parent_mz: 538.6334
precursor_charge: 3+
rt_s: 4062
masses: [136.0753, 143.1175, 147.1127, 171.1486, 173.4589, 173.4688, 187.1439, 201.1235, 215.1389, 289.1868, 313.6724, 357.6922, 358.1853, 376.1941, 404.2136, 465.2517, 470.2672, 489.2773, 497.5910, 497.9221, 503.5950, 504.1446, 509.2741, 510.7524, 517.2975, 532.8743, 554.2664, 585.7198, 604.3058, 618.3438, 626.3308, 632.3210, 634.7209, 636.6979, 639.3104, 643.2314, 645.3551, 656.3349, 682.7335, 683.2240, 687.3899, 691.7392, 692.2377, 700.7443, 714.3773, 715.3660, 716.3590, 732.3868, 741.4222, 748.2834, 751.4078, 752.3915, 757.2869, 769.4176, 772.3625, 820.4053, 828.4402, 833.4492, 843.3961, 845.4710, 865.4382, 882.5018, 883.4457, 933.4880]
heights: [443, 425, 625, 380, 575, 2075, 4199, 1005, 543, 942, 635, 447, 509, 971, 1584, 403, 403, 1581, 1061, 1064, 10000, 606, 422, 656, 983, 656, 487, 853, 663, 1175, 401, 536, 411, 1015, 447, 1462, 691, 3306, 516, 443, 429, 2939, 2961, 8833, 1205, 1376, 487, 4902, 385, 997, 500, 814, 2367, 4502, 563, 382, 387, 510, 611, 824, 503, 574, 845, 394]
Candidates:
  KNNLGELINTLN(deam)AAK (confidence 0.99)
Mods: deamidation on N12; Calculated monoisotopic mass: 1612.8784 Da; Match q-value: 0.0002; Residues the ladder does not order: K1-L4, G5-E6
Interpreted peaks: {"y1": 147.1127, "y2-NH3": 201.1235, "y3": 289.1868, "y7-H2O++": 357.6922, "y7-NH3++": 358.1853, "y4": 404.2136, "b4": 470.2672, "y5": 517.2975, "y6": 618.3438, "b6-NH3": 639.3104, "b6": 656.3349, "y7-H2O": 714.3773, "y7-NH3": 715.3660, "y7": 732.3868, "a7": 741.4222, "b7-H2O": 751.4078, "b7-NH3": 752.3915, "b7": 769.4176, "y8-NH3": 828.4402, "y8": 845.4710, "b8": 882.5018}

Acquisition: Origin (species): Sus scrofa. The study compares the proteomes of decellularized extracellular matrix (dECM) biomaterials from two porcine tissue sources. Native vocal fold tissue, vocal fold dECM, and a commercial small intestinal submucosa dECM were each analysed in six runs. Recorded for this sample: material: vocal fold; treatment: native (not decellularized). The proteins had been digested by trypsin. Acquisition was done on Orbitrap Fusion.